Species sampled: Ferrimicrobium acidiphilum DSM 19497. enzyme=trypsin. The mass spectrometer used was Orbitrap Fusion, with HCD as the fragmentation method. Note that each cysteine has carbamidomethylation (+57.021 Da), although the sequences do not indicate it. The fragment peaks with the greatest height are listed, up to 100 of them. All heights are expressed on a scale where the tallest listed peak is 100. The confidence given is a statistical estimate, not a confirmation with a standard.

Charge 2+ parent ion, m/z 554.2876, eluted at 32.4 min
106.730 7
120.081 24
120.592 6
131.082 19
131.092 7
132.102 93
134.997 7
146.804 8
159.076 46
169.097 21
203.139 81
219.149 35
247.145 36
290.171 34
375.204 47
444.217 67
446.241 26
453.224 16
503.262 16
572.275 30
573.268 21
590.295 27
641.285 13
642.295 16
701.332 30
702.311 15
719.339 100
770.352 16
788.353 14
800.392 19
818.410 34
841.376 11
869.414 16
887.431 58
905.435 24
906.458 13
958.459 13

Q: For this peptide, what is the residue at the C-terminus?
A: L/I, that is, leucine or isoleucine.

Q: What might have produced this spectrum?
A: FVQAGSEVSAL (firm)

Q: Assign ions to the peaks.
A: 120.081 = F immonium | 131.082 = internal-SA-CO | 132.102 = y1 | 159.076 = internal-SA | 203.139 = y2 | 219.149 = a2 | 247.145 = b2 | 290.171 = y3 | 375.204 = b3 | 446.241 = b4 | 503.262 = b5 | 573.268 = b6-NH3 | 590.295 = b6 | 701.332 = b7-H2O | 702.311 = b7-NH3 | 719.339 = b7 | 800.392 = b8-H2O | 818.410 = b8 | 887.431 = b9-H2O | 905.435 = b9 | 958.459 = b10-H2O

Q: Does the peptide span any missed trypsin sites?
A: No missed cleavages.

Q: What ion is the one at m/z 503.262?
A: The ion observed at m/z 503.262 is b5. It represents the first 5 residues (FVQAG), charge 1+.

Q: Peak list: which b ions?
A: b2, b3, b4, b5, b6, b7, b8 and b9.

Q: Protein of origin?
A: ATP synthase subunit beta (atpD1, A0A0D8FYN2), residues 268 to 278.